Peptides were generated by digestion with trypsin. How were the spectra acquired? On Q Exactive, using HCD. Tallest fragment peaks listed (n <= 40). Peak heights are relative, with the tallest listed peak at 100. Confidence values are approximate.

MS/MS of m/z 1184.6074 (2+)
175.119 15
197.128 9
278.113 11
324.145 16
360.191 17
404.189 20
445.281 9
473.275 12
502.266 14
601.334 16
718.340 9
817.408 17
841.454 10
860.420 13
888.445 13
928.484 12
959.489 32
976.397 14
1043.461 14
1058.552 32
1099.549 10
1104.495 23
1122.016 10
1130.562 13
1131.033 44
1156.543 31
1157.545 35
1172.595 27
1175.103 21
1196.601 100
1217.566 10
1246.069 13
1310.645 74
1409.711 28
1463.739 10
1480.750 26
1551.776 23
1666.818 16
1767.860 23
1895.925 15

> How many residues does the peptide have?
Number of residues: 23.

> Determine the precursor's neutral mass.
(m/z − 1.00728) × 2 = 2367.200 Da.

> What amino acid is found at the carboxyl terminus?
Arginine, R.

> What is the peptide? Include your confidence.
VPYIQTDAAVNPGNSGGPLINDR
Assignment confidence: 90%
Also possible: none

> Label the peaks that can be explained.
175.119,y1+
197.128,b2+
360.191,b3+
404.189,y3+
445.281,a4+
473.275,b4+
502.266,internal PYIQ
601.334,b5+
718.340,internal PYIQTD
817.408,b7+
841.454,y8+
888.445,b8+
928.484,y9+
959.489,b9+
1058.552,b10+
1099.549,y11+
1172.595,b11+
1196.601,y12+
1310.645,y13+
1409.711,y14+
1480.750,y15+
1551.776,y16+
1666.818,y17+
1767.860,y18+
1895.925,y19+